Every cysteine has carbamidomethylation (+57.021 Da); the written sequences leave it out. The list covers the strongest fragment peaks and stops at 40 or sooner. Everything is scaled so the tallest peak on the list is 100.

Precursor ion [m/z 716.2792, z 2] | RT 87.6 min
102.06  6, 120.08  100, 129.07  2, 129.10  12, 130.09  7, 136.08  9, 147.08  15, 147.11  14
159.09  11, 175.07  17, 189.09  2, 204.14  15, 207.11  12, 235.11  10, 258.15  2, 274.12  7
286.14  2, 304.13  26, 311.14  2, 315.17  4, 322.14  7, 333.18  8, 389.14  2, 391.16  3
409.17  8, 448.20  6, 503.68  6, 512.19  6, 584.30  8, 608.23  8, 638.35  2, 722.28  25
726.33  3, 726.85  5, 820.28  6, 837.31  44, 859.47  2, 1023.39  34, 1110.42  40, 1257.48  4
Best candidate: SSFSWDNCDEGK
Confidence in the match: very high, 99%
Close rivals: -
Modified residues: only the fixed ones
Formula: C59H82N16O24S
Calculated monoisotopic mass: 1430.5409 Da
Explained intensity: 91%
Species: Homo sapiens
Measured neutral mass: 1430.544 Da
Order taken from the database: none
What each peak is: immonium E (102.06), immonium F (120.08), y1-H2O (129.10), y1-NH3 (130.09), a2 (147.08), y1 (147.11), immonium W (159.09), b2 (175.07), y2 (204.14), internal-SF-CO (207.11), internal-SF (235.11), internal-SW (274.12), b3-H2O (304.13), y3-H2O (315.17), b3 (322.14), y3 (333.18), b4-H2O (391.16), b4 (409.17), y4 (448.20), y8-NH3²⁺ (503.68), y8²⁺ (512.19), y5 (608.23), y6 (722.28), y7-NH3 (820.28), y7 (837.31), y8 (1023.39), y9 (1110.42), y10 (1257.48)

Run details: The sample was obtained from Homo sapiens. Sample details: material: colorectal tissue, microdissected cells (FFPE); clinical group: adenoma. Ions fragmented via HCD.